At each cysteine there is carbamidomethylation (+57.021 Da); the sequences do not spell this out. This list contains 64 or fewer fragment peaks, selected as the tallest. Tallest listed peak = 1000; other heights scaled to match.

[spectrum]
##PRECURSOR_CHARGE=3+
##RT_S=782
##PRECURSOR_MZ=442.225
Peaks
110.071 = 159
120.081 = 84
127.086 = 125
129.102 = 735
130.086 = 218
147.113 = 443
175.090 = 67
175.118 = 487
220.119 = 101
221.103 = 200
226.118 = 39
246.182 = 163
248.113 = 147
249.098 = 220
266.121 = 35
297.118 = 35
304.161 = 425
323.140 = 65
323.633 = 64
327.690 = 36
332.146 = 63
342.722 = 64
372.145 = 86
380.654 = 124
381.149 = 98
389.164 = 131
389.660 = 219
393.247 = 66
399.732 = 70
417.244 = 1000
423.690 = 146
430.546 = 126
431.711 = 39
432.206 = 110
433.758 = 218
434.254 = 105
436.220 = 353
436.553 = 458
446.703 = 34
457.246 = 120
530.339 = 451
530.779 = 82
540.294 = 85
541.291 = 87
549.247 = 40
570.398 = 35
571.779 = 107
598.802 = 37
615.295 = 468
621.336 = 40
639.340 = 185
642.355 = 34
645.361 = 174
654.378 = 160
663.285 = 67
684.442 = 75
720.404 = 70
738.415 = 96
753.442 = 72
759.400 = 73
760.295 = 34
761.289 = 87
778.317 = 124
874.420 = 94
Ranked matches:
1) QHGKDNDLIER, probability 99%
PTMs: none | Formula: C54H89N19O20 | Cleavages seen: 10 of 10
Peak labels: 175.118: y1 | 304.161: y2 | 417.244: y3 | 530.339: y4 | 645.361: y5 | 759.400: y6 | 874.420: y7 | 598.802: y10++ | 266.121: b2 | 323.140: b3 | 248.113: b2-H2O | 249.098: b2-NH3 | 549.247: b5-NH3 | 663.285: b6-NH3 | 332.146: b6-NH3++ | 778.317: b7-NH3 | 389.164: b7-H2O++ | 389.660: b7-NH3++ | 436.220: prec-H2O+++ | 436.553: prec-NH3+++ | 110.071: imm(H)

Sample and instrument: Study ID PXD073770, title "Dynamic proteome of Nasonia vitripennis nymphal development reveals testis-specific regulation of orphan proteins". The material is from Nasonia vitripennis. Digestion of the proteins employed trypsin. The peptides were measured on Q Exactive HF.